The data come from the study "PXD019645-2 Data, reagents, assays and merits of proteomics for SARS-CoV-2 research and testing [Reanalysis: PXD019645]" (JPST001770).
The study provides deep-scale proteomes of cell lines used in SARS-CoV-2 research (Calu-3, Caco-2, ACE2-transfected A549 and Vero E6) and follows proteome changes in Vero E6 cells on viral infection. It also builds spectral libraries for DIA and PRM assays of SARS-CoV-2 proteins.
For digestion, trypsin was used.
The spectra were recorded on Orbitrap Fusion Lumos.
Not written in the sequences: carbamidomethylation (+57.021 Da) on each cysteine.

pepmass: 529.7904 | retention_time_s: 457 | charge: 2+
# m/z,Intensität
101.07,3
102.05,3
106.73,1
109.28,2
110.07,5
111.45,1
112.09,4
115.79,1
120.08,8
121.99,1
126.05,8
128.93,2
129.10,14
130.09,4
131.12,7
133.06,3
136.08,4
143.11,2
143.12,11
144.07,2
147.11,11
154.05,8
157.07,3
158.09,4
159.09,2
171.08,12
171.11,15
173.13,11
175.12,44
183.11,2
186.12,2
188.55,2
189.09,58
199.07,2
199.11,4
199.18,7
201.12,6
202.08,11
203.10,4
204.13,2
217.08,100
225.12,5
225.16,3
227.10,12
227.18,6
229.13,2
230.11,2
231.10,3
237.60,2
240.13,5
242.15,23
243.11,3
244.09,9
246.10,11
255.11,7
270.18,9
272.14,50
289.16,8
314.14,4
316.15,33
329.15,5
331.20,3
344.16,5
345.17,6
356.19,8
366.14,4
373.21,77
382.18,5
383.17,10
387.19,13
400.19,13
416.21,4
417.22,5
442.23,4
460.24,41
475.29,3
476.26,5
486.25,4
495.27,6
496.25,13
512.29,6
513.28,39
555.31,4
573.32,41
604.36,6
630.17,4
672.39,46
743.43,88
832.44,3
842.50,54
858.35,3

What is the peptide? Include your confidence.
SEVAVLSPEK
Assignment confidence: confident, 99%

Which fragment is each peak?
102.05 immonium E
129.10 y1-H2O
130.09 y1-NH3
143.12 int VA-CO
147.11 y1
171.11 int VA
173.13 int LS-CO
183.11 int LS-H2O
189.09 a2
199.07 b2-H2O
199.11 int PE-CO
201.12 int LS
217.08 b2
227.10 int PE
270.18 int VAV
314.14 int SPE
316.15 b3
373.21 y3
387.19 b4
442.23 y4-H2O
460.24 y4
486.25 b5
555.31 y5-H2O
573.32 y5
672.39 y6
743.43 y7
842.50 y8

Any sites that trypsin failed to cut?
None were missed.

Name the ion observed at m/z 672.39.
m/z 672.39 is due to y6, that is, the last 6 residues (VLSPEK), charge 1+.